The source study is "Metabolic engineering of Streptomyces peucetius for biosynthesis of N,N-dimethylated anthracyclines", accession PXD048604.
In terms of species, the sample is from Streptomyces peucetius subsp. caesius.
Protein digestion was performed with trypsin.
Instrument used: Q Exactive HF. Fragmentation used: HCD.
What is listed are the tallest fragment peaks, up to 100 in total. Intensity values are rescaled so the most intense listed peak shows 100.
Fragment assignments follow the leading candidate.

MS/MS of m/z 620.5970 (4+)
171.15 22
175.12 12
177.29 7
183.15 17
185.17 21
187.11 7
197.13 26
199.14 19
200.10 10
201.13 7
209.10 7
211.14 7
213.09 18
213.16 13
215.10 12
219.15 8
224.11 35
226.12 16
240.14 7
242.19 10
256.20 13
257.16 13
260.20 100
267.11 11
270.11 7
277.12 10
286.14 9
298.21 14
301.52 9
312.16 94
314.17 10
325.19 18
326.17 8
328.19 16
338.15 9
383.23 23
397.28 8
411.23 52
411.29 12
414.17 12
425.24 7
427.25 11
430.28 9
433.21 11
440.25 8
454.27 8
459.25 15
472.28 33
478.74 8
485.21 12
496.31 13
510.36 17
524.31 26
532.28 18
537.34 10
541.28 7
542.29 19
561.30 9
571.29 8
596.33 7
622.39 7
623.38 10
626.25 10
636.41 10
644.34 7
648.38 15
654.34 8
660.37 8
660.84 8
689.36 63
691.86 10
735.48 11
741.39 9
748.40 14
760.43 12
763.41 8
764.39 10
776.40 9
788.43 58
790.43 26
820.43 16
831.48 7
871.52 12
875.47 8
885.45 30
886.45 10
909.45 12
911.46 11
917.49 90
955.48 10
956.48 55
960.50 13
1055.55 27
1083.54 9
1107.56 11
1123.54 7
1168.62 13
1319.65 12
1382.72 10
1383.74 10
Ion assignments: 260.20 is y2+ +LK, 472.28 is y4+ +PD, 748.40 is y6+ +EF, 885.45 is y7+ +H, 956.48 is y8+ +A, 478.74 is y8++, 1055.55 is y9+ +V, 1168.62 is y10+ +L, 1382.72 is y12+ +DV, 691.86 is y12++, 257.16 is b2+ +(+57.02)-AK, 542.29 is b5+ +GVE, 689.36 is b6+ +F, 788.43 is b7+ +V, 242.19 is y2-H2O+, 454.27 is y4-H2O+, 240.14 is b2-NH3+, 760.43 is a7+, 286.14 is int GVE, 312.16 is int PVD, 314.17 is int VDV, 326.17 is int PDL, 328.19 is int DVL, 338.15 is int AHE, 411.23 is int PVDV, 414.17 is int HEF, 425.24 is int LPVD, 433.21 is int GVEF, 485.21 is int AHEF, 524.31 is int PVDVL, 623.38 is int PVDVLV, 1383.74 is y12+ M+1
Proposed peptide: (+57.02)-AKGVEFVLPVDVLVAHEFPDLK
Confidence: 0.40
Not ruled out: AK(+57.02)GVEFVLPVDVLVAHEFPDLK 0.30
These differ only in where the modification sits.
Measured neutral mass: 2478.359 Da